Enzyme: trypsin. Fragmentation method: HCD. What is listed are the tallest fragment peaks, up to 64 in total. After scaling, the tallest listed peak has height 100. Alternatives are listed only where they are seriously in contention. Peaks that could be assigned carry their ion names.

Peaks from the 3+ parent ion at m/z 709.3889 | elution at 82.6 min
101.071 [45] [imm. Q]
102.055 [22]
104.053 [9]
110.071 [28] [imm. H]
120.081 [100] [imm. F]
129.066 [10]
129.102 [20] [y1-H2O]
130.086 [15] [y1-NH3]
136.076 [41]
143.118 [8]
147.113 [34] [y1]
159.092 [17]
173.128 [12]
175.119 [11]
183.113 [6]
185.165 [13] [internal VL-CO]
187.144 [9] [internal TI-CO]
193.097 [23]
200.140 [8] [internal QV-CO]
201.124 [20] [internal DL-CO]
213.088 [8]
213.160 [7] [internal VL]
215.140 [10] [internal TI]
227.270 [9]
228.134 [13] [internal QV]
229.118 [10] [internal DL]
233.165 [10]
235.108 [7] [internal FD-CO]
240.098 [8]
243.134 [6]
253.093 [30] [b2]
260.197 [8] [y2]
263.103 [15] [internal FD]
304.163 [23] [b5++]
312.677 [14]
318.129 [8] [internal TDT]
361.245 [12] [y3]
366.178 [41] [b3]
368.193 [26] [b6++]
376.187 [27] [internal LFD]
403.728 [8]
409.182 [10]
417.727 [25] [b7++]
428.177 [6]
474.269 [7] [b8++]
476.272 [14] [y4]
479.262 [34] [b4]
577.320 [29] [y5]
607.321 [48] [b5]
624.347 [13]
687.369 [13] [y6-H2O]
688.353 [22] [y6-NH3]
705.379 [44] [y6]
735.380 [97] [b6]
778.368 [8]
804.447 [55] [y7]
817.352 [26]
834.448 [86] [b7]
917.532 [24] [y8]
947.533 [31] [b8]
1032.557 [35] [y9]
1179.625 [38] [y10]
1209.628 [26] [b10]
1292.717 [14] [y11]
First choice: DHLLQQVLFDLVQTDTIK, 0.99
Elemental formula: C96H156N24O30; Precursor mass error: +1.4 ppm; Matched intensity: 80%; Backbone bonds with an ion: 16 of 17; Stretches of unproven order: D1-H2